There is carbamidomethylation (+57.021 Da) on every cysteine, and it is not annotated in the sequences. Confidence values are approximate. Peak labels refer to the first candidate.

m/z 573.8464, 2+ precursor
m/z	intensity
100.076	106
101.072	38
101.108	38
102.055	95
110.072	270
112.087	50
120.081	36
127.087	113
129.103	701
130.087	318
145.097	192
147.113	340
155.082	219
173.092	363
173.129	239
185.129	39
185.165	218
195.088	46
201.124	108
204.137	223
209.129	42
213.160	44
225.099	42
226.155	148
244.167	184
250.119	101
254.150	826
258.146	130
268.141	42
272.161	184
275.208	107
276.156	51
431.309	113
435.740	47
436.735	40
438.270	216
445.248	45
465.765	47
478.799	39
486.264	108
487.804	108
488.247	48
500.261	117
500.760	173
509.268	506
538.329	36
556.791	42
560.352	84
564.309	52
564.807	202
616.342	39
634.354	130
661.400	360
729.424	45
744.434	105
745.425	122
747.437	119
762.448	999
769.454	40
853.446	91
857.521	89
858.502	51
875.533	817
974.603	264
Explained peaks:
762.448 y6+
254.150 b3-H2O+
875.533 y7+
129.103 y1-H2O+
173.092 b2+
661.400 y5+
147.113 y1+
130.087 y1-NH3+
974.603 y8+
173.129 internal TV-CO
155.082 b2-H2O+
185.165 internal VL-CO
438.270 y7++
145.097 a2+
244.167 a3+
272.161 b3+
745.425 y6-NH3+
431.309 y3+
201.124 internal TV
487.804 y8++
275.208 y2+
744.434 y6-H2O+
102.055 imm(E)
857.521 y7-H2O+
560.352 y4+
858.502 y7-NH3+
112.087 imm(R-NH3)
488.247 internal TTER
213.160 internal VL
478.799 y8-H2O++
101.108 imm(K)
538.329 y9++
Rank 1: ATVLTTERKK
Conf.: near certain, 99%
Modified residues: none; Molecular formula: C49H91N15O16; Monoisotopic mass: 1145.6768 Da; Explained intensity: 70%; Bonds covered: 9 of 9; From protein: Pre-mRNA-processing factor 19 (Prpf19, Q99KP6); Location: 180-189; Protein's organism: Mus musculus; Measured neutral mass: 1145.678 Da; Order not shown by the fragments: none

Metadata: Organism: Mus musculus. Recorded for this sample: fraction: SAX fraction pH 11. enzyme=trypsin. Fragmented by HCD.